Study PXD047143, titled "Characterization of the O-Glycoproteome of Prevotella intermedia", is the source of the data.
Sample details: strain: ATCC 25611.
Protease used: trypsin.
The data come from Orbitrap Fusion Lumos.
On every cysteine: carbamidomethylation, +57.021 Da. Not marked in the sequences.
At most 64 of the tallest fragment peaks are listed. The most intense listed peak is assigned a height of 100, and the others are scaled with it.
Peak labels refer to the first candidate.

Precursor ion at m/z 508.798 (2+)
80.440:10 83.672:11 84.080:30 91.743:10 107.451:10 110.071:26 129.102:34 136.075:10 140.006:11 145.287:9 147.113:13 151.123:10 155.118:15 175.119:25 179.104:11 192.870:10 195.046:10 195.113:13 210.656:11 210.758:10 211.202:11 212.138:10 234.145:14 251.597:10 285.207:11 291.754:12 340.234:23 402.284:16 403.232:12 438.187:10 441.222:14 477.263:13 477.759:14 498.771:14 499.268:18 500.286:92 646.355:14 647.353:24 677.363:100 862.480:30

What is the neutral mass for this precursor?
1015.581 Da, i.e. (m/z − 1.00728) × 2.

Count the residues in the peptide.
Its length is 8 residues.

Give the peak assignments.
- y1, 175.119
- y5, 677.363
- y6++, 403.232
- y7, 862.480
- b1, 155.118
- b2, 212.138
- b3, 340.234
- b2-NH3, 195.113
- parent-NH3++, 500.286
- Imm-K-NH3, 84.080
- Imm-Y, 136.075

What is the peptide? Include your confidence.
(+26)-KGKPIYER [85%]; or none of these [15%]

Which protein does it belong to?
DUF2723 domain-containing protein (CLI71_05220, A0A2A6EG61), residues 420 to 427; it is shared, with other genes numbering 3.